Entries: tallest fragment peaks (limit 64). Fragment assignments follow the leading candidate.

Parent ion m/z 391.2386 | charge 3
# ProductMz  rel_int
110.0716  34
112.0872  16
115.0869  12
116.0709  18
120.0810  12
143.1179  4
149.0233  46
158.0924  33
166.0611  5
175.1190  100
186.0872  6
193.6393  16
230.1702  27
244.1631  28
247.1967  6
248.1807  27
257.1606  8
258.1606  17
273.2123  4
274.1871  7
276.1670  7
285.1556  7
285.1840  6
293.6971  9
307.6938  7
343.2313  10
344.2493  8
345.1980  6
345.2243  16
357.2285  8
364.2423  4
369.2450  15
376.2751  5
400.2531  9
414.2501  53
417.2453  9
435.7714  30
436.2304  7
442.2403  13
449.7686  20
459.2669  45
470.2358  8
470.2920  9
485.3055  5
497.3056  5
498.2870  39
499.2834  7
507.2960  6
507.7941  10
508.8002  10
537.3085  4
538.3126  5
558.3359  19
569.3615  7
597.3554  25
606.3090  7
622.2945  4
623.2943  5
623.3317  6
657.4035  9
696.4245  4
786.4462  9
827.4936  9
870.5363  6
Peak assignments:
y1 +R: 175.1190
y2 +V: 274.1871
y3 +A: 345.2243
y4 +N: 459.2669
y5 +V: 558.3359
y6 +V: 657.4035
y7 +E: 786.4462
b1^2+ +[+229.1629]-R: 193.6393
b2^2+ +E: 258.1606
b3^2+ +V: 307.6938
b4^2+ +V: 357.2285
b5 +N: 827.4936
b5^2+: 414.2501
b6^2+ +A: 449.7686
y1-NH3: 158.0924
y2-NH3: 257.1606
y4-NH3: 442.2403
b2-H2O: 497.3056
b2-NH3: 498.2870
b3-NH3: 597.3554
b4-NH3: 696.4245
internal NA: 186.0872
internal VNA: 285.1556
Imm-R-NH3: 112.0872
whole tag: 230.1702
Ranking:
  [+229.1629]-REVVNAVR: confident, 99%
Chemical formula: C47[13C]4H91N16[15N]O14
Calculated mass: 1170.7036 Da
Explained intensity: 55%
Backbone bonds with an ion: 7 of 7
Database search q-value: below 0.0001
Taxon: Equus caballus
Stretches of unproven order: none

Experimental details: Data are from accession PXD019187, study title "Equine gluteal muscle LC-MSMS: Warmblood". Organism of origin: Equus caballus. Sample conditions: strain: Warmblood; material: gluteus medius muscle; mixed groups: myofibrillar myopathy and control horses in one TMT10 set; extract: RIPA buffer protein extract, tryptic peptides. The protease here was trypsin. Data were collected on Q Exactive HF.